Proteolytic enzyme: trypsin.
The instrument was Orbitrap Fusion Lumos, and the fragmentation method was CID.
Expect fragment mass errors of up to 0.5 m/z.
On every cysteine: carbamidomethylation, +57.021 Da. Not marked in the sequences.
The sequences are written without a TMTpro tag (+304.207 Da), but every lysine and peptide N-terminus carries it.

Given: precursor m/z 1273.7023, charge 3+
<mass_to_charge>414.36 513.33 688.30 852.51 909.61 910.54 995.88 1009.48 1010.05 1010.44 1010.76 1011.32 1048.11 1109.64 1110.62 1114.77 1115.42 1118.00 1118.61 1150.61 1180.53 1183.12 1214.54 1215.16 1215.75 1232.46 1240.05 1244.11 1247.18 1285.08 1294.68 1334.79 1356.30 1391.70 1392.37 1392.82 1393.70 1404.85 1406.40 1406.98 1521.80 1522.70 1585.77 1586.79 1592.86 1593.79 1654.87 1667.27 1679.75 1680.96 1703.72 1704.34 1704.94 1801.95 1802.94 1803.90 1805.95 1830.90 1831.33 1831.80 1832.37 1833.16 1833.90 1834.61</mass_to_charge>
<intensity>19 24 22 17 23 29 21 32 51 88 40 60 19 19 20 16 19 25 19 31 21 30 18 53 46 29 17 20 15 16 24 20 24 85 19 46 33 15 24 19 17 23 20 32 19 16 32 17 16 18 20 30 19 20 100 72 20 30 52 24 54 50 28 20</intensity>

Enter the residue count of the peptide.
The peptide is 32 residues long.

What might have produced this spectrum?
1. GVNIGGAGSYIYEKPLAEGPQVTGPIEVPAAR, 99%

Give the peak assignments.
y4: 414.36
y5: 513.33
y8: 852.51
y9: 909.61
y10: 1010.44
y11: 1109.64
y13: 1334.79
y14: 1391.70
y18: 1801.95
y19²⁺: 1118.00
y30²⁺: 1679.75
b4: 688.30
b10: 1180.53
b13: 1585.77
b14²⁺: 1010.05
b16²⁺: 1114.77
b17²⁺: 1150.61
b18²⁺: 1215.16
b28²⁺: 1703.72

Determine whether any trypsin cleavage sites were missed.
No site was missed.

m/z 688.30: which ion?
Assignment for m/z 688.30: b4, i.e. the first 4 residues (GVNI), charge 1+.